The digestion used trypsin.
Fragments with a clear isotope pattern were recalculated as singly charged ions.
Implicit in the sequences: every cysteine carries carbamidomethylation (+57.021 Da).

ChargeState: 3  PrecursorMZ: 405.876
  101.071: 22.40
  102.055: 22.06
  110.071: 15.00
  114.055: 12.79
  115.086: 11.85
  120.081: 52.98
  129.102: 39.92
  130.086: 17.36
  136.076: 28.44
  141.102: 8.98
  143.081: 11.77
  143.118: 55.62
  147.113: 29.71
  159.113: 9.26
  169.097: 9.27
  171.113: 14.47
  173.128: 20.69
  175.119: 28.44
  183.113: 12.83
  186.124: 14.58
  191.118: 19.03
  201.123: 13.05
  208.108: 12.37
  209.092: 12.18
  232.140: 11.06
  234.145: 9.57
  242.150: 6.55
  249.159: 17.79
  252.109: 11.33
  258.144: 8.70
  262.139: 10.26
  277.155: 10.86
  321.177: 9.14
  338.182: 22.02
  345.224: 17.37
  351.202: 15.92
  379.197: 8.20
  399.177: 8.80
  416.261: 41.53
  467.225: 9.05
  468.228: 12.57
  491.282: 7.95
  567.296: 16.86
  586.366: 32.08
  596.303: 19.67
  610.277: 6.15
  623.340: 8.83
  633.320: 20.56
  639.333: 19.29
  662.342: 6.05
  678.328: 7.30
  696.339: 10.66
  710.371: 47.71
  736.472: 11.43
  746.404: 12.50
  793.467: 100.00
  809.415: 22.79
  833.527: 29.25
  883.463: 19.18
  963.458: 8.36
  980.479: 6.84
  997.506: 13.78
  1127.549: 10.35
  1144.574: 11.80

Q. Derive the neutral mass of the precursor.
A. Mass (neutral) 1214.606 Da, computed as (m/z − 1.00728) × 3.

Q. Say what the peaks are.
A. 147.113 (y1+ +K), 262.139 (y2+ +D), 633.320 (y6+), 746.404 (y7+ +I), 883.463 (y8+ +H), 997.506 (y9+ +N), 1144.574 (y10+ +F), 129.102 (y1-H2O+), 130.086 (y1-NH3+), 980.479 (y9-NH3+), 1127.549 (y10-NH3+), 191.118 (a2+), 258.144 (int(ISG)), 338.182 (int(HIS)), 399.177 (int(FNH)), 110.071 (immonium H), 120.081 (immonium F)

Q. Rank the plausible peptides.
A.
1. AFNHISGNIDK (0.99)

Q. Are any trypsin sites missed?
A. No, none.